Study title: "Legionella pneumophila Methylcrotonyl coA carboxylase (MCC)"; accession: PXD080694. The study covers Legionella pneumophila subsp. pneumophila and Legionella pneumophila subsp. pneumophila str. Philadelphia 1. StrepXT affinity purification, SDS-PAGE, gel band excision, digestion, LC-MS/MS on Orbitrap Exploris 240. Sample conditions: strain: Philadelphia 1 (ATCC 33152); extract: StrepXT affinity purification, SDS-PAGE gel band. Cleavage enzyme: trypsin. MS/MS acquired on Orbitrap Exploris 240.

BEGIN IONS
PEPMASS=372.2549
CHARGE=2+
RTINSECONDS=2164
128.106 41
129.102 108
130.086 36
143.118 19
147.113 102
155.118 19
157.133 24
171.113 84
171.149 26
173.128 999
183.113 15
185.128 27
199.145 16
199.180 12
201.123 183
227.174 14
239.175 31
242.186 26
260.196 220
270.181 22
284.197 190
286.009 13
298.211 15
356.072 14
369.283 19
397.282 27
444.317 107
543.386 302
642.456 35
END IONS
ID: TVVAILK
Match confidence: 0.99
Chemical formula: C35H66N8O9 | Error: -0.0 ppm | Intensity explained: 95% | Cleavages seen: 5 of 6 | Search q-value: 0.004 | From protein: Biotin carboxylase (lpg1829, Q5ZUG9) | Residues: 614-620 | Precursor neutral mass: 742.495 Da | Cleavage: one end was not made by the enzyme | Residues the ladder does not order: A4-I5
Assignments:
m/z 147.11: y(1)
m/z 260.20: y(2)
m/z 444.32: y(4)
m/z 543.39: y(5)
m/z 642.46: y(6)
m/z 201.12: b(2)
m/z 129.10: y(1)-H2O
m/z 130.09: y(1)-NH3
m/z 242.19: y(2)-H2O
m/z 183.11: b(2)-H2O
m/z 173.13: a(2)
m/z 143.12: VA-CO internal
m/z 157.13: AI-CO internal
m/z 171.11: VA internal
m/z 171.15: VV-CO internal
m/z 185.13: AI internal
m/z 199.15: VV internal
m/z 199.18: IL-CO internal
m/z 227.17: IL internal
m/z 270.18: VVA internal
m/z 284.20: VAI internal
m/z 298.21: AIL internal
m/z 397.28: VAIL internal